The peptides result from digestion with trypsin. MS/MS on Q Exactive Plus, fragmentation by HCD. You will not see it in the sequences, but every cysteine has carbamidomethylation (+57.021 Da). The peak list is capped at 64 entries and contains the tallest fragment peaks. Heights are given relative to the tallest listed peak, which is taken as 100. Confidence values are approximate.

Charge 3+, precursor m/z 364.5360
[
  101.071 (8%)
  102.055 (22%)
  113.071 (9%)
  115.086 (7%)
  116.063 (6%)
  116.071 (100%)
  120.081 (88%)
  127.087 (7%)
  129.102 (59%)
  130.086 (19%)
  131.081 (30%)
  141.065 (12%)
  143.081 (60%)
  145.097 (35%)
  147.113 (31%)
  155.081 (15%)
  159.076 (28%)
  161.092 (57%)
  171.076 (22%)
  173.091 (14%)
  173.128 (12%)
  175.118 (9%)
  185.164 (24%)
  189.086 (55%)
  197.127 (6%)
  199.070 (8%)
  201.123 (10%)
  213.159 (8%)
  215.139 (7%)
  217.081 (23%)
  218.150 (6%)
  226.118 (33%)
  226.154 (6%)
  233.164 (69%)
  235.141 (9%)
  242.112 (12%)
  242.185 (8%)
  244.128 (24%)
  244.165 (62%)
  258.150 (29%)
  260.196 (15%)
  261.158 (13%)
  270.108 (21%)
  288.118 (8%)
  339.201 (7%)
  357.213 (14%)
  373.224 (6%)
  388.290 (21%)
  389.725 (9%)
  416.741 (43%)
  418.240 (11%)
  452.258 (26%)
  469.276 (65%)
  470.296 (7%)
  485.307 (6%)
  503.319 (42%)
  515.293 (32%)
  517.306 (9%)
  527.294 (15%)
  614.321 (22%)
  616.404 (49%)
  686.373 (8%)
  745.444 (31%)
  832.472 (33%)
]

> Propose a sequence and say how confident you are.
STASEIDKLK (confidence 99%)

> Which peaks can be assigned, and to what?
- y1-18, 129.102
- a2, 161.092
- b2, 189.086
- y5, 616.404
- y7(2+), 416.741
- y4, 503.319
- y7, 832.472
- y6, 745.444
- y1, 147.113
- y8(2+), 452.258
- b2-18, 171.076
- immonium E, 102.055
- ASE-18 internal, 270.108
- y3, 388.290
- y1-17, 130.086
- y2, 260.196
- IDK internal, 357.213
- b3-18, 242.112
- y2-18, 242.185
- ASE internal, 288.118
- IDKL internal, 470.296
- y4-18, 485.307
- y6(2+), 373.224

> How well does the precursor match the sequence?
The calculated m/z equals 364.5363; accordingly, the error equals -0.8 ppm.

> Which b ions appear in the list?
b2.